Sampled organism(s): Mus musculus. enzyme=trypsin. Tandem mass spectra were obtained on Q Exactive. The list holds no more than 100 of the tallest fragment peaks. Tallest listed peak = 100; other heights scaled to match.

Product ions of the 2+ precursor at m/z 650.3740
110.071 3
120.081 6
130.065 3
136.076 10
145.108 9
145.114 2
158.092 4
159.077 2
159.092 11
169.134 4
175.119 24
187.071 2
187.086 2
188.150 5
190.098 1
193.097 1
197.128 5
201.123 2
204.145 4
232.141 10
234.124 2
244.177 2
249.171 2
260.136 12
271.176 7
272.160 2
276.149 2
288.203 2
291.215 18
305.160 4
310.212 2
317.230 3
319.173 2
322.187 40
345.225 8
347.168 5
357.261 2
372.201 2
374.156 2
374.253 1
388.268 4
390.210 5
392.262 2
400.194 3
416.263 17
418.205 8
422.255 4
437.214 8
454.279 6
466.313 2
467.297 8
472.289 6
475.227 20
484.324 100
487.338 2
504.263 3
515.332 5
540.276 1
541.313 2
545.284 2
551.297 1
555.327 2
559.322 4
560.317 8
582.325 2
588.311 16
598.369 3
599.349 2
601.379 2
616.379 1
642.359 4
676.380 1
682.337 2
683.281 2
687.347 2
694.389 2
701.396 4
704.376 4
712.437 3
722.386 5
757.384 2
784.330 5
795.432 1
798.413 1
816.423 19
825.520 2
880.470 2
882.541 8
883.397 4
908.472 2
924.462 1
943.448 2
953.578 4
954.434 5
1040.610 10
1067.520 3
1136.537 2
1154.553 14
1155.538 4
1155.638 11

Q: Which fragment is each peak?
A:
* 175.12 = y1 +R
* 288.20 = y2 +L
* 484.32 = y4 +PV
* 599.35 = y5 +D
* 712.44 = y6 +L
* 825.52 = y7 +L
* 882.54 = y8 +G
* 953.58 = y9 +A
* 1040.61 = y10 +S
* 260.14 = b1 +[+144.1021]-D
* 347.17 = b2 +S
* 418.21 = b3 +A
* 475.23 = b4 +G
* 588.31 = b5 +L
* 701.40 = b6 +L
* 816.42 = b7 +D
* 158.09 = y1-NH3
* 271.18 = y2-NH3
* 466.31 = y4-H2O
* 467.30 = y4-NH3
* 582.33 = y5-NH3
* 400.19 = b3-H2O
* 798.41 = b7-H2O
* 232.14 = a1
* 319.17 = a2
* 390.21 = a3
* 560.32 = a5
* 159.08 = int. SA
* 169.13 = int. PV-CO
* 197.13 = int. PV
* 310.21 = int. PVL
* 145.11 = tag ion

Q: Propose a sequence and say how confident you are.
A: [+144.1021]-DSAGLLDPVLR
Probability correct: 99%
Alternative assignments: none